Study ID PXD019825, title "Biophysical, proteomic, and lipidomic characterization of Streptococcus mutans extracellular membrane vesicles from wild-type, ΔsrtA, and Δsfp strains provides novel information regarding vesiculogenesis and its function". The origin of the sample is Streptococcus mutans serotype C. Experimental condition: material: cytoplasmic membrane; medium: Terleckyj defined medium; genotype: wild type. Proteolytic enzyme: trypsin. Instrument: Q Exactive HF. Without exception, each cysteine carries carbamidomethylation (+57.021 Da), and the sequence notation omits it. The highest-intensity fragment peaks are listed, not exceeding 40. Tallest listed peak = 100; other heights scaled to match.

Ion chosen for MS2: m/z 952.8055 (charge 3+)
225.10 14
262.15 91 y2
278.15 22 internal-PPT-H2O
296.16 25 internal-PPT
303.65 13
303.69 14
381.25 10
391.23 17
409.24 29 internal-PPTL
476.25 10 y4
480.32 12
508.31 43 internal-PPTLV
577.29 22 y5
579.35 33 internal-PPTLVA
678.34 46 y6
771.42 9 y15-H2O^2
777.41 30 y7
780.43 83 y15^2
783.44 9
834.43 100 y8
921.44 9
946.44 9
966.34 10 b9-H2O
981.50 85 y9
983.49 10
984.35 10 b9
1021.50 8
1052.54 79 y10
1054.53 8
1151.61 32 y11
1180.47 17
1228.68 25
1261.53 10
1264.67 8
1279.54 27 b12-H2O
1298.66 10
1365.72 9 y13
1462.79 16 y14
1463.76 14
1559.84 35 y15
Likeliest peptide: DSMSGTFEELTVPPTLVAFGVTTVDSR [high, 99%]
Chemical formula: C125H198N30O44S; Monoisotopic mass: 2855.3899 Da; Mass error: +1.7 ppm; Bond coverage: 13 of 26; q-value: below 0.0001; From protein: Phosphoribosylformylglycinamidine synthase (IGS65_007835, A0AAX1K1G7); Position in protein: 782-808; Species: Streptococcus mutans; Precursor neutral mass: 2855.395 Da; Residues the ladder does not order: D1-E9, L10-V12, T15-L16, V24-D25, S26-R27